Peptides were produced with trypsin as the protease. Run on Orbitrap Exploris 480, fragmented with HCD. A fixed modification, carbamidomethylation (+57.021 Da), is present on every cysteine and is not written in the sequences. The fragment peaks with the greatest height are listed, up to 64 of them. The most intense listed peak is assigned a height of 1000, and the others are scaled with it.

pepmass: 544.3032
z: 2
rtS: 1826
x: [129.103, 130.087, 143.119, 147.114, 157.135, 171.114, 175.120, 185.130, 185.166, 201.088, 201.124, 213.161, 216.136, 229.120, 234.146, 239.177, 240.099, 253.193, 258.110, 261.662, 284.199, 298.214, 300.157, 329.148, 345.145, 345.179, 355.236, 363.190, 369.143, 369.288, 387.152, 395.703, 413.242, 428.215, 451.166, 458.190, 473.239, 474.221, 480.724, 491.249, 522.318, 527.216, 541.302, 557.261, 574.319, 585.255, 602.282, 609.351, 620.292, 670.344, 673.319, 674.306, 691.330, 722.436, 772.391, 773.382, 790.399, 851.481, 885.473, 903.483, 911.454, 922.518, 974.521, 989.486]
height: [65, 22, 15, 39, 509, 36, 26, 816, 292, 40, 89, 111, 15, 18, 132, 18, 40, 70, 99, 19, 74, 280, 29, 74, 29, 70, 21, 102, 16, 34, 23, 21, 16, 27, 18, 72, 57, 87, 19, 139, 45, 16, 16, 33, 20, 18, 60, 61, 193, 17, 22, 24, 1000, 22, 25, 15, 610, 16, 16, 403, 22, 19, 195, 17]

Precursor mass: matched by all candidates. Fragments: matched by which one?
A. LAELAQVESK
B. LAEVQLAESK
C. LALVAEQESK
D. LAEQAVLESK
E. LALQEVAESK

It is C, LALVAEQESK.

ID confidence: very strong
Fragment matches: y1-H2O 129.103, y1-NH3 130.087, int VA-CO 143.119, y1 147.114, a2 157.135, int VA 171.114, b2 185.130, int LV-CO 185.166, int AE 201.088, int LV 213.161, y2-H2O 216.136, y2 234.146, int EQ-H2O 240.099, int EQ 258.110, int ALV 284.199, b3 298.214, int VAE 300.157, int AEQ 329.148, int QES 345.145, y3-H2O 345.179, int ALVA 355.236, y3 363.190, int EQE-H2O 369.143, int EQE 387.152, y7 2+ 395.703, int LVAE 413.242, int VAEQ 428.215, int AEQE 458.190, y4-H2O 473.239, y4-NH3 474.221, y4 491.249, y5-H2O 602.282, y5 620.292, y6-H2O 673.319, y6-NH3 674.306, y6 691.330, y7-H2O 772.391, y7 790.399, y8-H2O 885.473, y8 903.483, y9 974.521